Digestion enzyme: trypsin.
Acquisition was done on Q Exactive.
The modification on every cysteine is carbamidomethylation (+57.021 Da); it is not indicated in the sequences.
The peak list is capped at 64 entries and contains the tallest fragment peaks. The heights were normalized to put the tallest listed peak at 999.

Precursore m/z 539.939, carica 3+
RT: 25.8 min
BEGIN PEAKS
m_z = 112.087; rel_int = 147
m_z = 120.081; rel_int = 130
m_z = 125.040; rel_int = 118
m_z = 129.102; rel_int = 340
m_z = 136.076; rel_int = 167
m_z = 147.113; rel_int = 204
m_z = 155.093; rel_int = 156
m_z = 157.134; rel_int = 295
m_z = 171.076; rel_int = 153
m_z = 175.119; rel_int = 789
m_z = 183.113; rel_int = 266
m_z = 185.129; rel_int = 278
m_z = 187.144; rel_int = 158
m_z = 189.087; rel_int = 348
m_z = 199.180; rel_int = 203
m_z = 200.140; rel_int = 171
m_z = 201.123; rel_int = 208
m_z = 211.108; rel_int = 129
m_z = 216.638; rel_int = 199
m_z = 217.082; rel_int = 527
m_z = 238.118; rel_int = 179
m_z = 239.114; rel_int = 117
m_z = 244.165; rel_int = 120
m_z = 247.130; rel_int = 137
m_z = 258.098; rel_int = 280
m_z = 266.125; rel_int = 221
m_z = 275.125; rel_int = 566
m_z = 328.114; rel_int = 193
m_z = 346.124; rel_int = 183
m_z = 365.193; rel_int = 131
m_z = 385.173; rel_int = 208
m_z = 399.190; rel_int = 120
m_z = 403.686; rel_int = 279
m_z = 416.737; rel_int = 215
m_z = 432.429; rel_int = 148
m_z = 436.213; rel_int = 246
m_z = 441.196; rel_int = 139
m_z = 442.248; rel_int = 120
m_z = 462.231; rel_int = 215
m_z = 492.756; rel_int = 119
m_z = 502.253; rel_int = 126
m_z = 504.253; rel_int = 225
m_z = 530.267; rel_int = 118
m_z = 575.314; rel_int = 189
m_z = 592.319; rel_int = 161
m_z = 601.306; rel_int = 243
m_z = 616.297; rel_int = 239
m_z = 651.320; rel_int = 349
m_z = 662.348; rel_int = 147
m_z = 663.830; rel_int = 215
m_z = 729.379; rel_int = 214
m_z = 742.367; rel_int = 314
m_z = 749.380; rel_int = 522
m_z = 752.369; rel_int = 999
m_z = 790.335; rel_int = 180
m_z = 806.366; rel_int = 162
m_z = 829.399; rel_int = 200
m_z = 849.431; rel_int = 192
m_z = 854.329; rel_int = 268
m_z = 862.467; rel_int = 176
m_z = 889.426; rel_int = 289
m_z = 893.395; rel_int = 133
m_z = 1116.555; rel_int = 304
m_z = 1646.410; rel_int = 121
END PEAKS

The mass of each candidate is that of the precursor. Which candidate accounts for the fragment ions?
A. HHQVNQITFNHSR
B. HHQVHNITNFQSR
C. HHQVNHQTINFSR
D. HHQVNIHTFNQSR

Choose D, HHQVNIHTFNQSR. Matches (b and y ions) = 5 for A, 6 for B, 5 for C and 11 for D.

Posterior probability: 99%
Assigned peaks: 112.087 [imm R-NH3]; 120.081 [imm F]; 175.119 [y1]; 247.130 [a2]; 275.125 [b2]; 365.193 [b6 2+]; 385.173 [b3-H2O]; 436.213 [y7-H2O 2+]; 492.756 [y8-H2O 2+]; 502.253 [b4]; 504.253 [y4]; 616.297 [b5]; 651.320 [y5]; 663.830 [y11-NH3 2+]; 729.379 [b6]; 752.369 [y6]; 889.426 [y7]; 1116.555 [y9]